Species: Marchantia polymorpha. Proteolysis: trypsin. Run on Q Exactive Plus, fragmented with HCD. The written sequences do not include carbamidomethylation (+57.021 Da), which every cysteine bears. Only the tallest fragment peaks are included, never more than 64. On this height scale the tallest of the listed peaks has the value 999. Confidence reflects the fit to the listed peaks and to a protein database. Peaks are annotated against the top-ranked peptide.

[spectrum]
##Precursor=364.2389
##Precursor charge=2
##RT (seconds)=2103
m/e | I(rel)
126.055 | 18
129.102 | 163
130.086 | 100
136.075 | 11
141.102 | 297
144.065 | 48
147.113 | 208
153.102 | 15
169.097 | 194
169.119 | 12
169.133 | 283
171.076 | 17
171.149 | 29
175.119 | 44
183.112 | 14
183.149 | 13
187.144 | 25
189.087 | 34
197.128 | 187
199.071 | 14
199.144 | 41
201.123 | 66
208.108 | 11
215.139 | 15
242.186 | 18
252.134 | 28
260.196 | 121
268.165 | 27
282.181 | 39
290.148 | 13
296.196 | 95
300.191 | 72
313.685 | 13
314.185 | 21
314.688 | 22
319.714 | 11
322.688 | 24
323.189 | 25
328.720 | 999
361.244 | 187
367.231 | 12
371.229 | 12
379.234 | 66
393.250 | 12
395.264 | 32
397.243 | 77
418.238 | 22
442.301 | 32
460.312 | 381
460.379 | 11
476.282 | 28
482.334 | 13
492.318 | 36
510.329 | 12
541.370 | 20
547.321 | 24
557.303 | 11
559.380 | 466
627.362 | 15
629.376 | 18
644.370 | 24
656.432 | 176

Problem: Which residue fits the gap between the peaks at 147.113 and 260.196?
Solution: Taking the difference yields 113.083, in agreement with leucine or isoleucine (L/I), residue mass 113.084.

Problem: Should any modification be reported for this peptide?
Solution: No, none.

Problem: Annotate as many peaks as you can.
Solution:
mz,ion
147.11,y1 +K
260.20,y2 +L
361.24,y3 +T
460.31,y4 +V
559.38,y5 +V
656.43,y6 +P
328.72,y6++
169.10,b2 +AP
268.17,b3 +V
367.23,b4 +V
129.10,y1-H2O
130.09,y1-NH3
242.19,y2-H2O
442.30,y4-H2O
541.37,y5-H2O
319.71,y6-H2O++
141.10,a2
169.13,PV-CO internal
171.15,VV-CO internal
183.11,VT-H2O internal
187.14,TL-CO internal
197.13,PV internal
199.14,VV internal
201.12,VT internal
215.14,TL internal
282.18,VVT-H2O internal
296.20,PVV internal
300.19,VVT internal
397.24,PVVT internal
510.33,PVVTL internal

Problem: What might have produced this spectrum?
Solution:
1. APVVTLK	99%

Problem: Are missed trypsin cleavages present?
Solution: Zero.

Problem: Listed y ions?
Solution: y1, y2, y3, y4, y5 and y6.